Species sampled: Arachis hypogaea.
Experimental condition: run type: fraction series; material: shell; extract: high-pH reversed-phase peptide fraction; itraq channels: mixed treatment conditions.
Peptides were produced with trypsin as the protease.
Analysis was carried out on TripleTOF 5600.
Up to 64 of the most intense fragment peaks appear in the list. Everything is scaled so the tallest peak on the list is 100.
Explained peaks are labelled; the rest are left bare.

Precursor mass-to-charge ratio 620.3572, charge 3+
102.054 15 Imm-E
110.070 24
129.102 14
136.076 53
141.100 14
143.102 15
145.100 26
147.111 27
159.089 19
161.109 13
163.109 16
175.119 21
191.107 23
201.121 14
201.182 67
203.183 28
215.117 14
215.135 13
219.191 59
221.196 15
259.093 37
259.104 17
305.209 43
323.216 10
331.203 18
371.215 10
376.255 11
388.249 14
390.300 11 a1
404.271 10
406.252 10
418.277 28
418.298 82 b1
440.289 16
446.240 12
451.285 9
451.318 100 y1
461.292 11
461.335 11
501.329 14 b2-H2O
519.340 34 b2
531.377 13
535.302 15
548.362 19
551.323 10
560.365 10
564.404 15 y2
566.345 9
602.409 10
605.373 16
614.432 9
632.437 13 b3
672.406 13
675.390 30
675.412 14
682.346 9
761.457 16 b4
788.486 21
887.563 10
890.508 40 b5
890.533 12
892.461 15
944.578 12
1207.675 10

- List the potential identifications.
  (+304.21)-ITIEEFEELK(+304.21) (prob. 99%)

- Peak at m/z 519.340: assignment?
  The peak at m/z 519.340 is the ion b2, which here means the first 2 residues (IT), charge 1+.

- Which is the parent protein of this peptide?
  Filament-like plant protein (Ahy_B06g079835, A0A444YGD4), residues 801 to 810 (shared; other genes: 1).

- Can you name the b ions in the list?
  b1, b2, b3, b4 and b5.